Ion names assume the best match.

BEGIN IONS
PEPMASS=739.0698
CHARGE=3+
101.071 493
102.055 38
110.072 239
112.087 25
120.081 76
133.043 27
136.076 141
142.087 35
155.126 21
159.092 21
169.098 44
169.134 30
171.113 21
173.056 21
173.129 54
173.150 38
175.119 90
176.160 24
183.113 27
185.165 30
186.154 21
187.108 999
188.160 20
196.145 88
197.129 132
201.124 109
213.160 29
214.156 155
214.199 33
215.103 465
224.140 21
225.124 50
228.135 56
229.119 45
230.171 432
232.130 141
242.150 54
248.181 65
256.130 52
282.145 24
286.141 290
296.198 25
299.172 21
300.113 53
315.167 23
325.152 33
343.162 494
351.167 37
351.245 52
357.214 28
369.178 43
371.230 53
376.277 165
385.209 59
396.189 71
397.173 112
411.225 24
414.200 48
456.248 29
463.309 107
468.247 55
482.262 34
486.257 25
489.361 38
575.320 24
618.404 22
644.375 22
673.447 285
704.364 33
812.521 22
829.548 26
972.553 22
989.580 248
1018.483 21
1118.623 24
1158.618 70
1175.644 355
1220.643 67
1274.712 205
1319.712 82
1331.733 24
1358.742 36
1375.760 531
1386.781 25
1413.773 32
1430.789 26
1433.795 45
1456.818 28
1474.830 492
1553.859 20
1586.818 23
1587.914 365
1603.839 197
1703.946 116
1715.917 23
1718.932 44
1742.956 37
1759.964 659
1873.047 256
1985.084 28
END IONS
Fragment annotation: a2 (187.108), y14 (1759.964), y10 (1375.760), b3 (343.162), imm. Q (101.071), y11 (1474.830), b2 (215.103), whole tag (230.171), y12 (1587.914), y8 (1175.644), int. IGD (286.141), y4 (673.447), y15 (1873.047), y6 (989.580), y9 (1274.712), y1 (376.277), int. QI-CO (214.156), int. VT (201.124), y2 (463.309), y8-NH3 (1158.618), int. GDIV (385.209), int. VQ (228.135), int. VT-CO (173.129), int. QI (242.150), int. QIGD (414.200), int. DI (229.119), imm. E (102.055), y10-NH3 (1358.742), b3-H2O (325.152), int. IV-CO (185.165), int. IV (213.160), b4 (456.248), int. VTVG (357.214), y11-H2O (1456.818), imm. C(cam) (133.043), int. VT-H2O (183.113), y5 (829.548), imm. R-NH3 (112.087), y7 (1118.623), a3 (315.167), y6-NH3 (972.553), y5-NH3 (812.521), int. GD (173.056), int. IG (171.113), int. QIG (299.172)
Shortlist:
1. DVQIGDIVTVGEC[+57.0215]RPLSK[+229.1629] | 99%
Modified residues: carbamidomethylation on C13 and a TMT 6/10/11-plex tag on K18 | Elemental formula: C92[13C]4H164N25[15N]O31S | Calculated mass: 2214.1881 Da | Error: -0.2 ppm | Intensity explained: 73% | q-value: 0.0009 | Protein: Small ribosomal subunit protein uS17 (RPS11, P62280) | Position in protein: 119-136 | Taxon: Homo sapiens | Stretches of unproven order: D1-V2, G5-D6, P15-L16

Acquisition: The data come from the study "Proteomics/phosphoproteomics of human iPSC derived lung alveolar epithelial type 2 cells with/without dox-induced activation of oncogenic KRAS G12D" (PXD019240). Source species: Homo sapiens. Conditions of this sample: strain: iPSC line with NKX2-1 GFP and SFTPC tdTomato reporters; material: iPSC-derived alveolar epithelial type 2 cells; genotype: doxycycline-inducible KRAS G12D in AAVS1; extract: whole proteome; tmt mix: doxycycline vs vehicle. Cleavage enzyme: trypsin. The instrument was Q Exactive HF-X. Fragment peaks have been charge-reduced to 1+ wherever their charge could be determined.